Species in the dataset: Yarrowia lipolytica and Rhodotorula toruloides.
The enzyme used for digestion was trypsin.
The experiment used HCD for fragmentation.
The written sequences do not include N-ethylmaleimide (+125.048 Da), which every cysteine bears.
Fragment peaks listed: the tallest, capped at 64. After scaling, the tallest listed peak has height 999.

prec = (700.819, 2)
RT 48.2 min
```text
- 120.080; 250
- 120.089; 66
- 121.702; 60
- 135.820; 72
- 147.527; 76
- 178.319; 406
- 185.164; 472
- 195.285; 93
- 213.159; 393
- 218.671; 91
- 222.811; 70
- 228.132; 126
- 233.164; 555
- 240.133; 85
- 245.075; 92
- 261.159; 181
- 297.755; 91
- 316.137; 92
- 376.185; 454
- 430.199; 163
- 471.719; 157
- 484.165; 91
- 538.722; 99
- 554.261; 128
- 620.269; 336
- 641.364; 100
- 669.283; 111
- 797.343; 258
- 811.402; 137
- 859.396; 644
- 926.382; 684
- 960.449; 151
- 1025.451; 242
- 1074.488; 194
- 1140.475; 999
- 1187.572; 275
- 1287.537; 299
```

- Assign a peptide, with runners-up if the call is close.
  IFDVEQDESYR [0.99]

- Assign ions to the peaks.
  1140.475 -> y9, 926.382 -> y7, 233.164 -> a2, 376.185 -> b3, 1287.537 -> y10, 797.343 -> y6, 120.080 -> imm(F), 1025.451 -> y8, 261.159 -> b2, 554.261 -> y4, 669.283 -> y5, 245.075 -> int DE